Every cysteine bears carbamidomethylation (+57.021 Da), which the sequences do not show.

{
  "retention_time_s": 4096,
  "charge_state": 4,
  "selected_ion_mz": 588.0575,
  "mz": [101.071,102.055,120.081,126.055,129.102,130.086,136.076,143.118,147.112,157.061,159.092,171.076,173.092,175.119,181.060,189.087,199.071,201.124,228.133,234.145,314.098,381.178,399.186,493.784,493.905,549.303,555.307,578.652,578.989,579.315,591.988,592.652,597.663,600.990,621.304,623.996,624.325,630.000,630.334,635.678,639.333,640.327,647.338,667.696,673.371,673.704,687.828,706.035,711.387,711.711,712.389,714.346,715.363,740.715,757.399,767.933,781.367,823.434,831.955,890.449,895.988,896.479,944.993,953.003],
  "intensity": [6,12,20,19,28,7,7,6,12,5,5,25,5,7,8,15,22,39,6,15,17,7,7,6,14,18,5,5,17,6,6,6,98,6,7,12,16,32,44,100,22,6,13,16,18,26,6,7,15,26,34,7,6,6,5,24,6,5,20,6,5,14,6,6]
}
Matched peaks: 101.071 immonium Q, 102.055 a1, 129.102 y1-H2O, 130.086 y1-NH3, 136.076 immonium Y, 147.112 y1, 189.087 a2, 199.071 b2-H2O, 228.133 internal-LN, 234.145 y2, 314.098 b3-H2O, 578.652 y15^3, 597.663 y16^3, 635.678 y17^3, 647.338 y11^2, 673.371 y18^3, 673.704 y18^3 isotope, 706.035 b19^3, 711.387 y12^2, 711.711 y19^3, 715.363 y7-NH3, 740.715 y20^3, 767.933 y13^2, 823.434 y14-NH3^2, 831.955 y14^2, 895.988 y16^2, 953.003 y17^2
Interpretation: ESDLNGAQIKLREYEAALNSK
ID confidence: almost certain
Monoisotopic mass: 2348.1972 Da
Precursor mass error: +1.6 ppm
Matched intensity: 53%
Source protein: Lamin-B1 (LMNB1, P20700)
Measured neutral mass: 2348.201 Da
Stretches of unproven order: L11-N19

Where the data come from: The sample is from Homo sapiens. The sample: clinical group: acute myeloid leukemia; method: Q Exactive LC-MS/MS. Digestion of the proteins employed trypsin. The data were collected using HCD fragmentation.